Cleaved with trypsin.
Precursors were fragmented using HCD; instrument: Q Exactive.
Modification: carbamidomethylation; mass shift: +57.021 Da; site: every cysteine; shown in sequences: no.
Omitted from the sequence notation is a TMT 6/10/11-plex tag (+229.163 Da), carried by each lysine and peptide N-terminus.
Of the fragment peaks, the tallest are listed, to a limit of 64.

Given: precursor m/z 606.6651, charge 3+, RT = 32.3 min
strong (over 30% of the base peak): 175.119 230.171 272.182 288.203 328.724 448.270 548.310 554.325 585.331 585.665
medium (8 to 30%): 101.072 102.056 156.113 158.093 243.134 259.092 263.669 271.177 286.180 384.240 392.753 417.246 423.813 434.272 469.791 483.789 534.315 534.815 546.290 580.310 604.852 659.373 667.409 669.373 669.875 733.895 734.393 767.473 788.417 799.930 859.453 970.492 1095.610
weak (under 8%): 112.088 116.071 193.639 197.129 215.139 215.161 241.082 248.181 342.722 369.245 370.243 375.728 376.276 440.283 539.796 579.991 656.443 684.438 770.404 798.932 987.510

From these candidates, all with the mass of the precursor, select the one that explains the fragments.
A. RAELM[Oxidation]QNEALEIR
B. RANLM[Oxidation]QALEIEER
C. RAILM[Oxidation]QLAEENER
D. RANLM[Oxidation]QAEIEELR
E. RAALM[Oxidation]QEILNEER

Candidate D: RANLM[Oxidation]QAEIEELR. Matched b and y ions per candidate: 4 for A, 9 for B, 2 for C, 13 for D and 2 for E.

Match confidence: 0.99
Identified fragments:
| m/z | ion |
|---|---|
| 101.072 | Q immonium |
| 102.056 | E immonium |
| 112.088 | R-NH3 immonium |
| 158.093 | y1-NH3 |
| 175.119 | y1 |
| 193.639 | b1 2+ |
| 215.139 | int EI-CO |
| 230.171 | tag ion |
| 241.082 | int EE-H2O |
| 243.134 | int EI |
| 259.092 | int EE |
| 271.177 | y2-NH3 |
| 286.180 | b3 2+ |
| 288.203 | y2 |
| 342.722 | b4 2+ |
| 417.246 | y3 |
| 440.283 | b2-NH3 |
| 546.290 | y4 |
| 554.325 | b3-NH3 |
| 580.310 | b8 2+ |
| 585.331 | p-CH4SO 3+ |
| 585.665 | p-CH4SO 3+ isotope |
| 656.443 | a4 |
| 659.373 | y5 |
| 667.409 | b4-NH3 |
| 684.438 | b4 |
| 767.473 | b5-CH4SO |
| 770.404 | y6-H2O |
| 788.417 | y6 |
| 859.453 | y7 |
| 970.492 | y8-NH3 |
| 987.510 | y8 |
| 1095.610 | b8-CH4SO |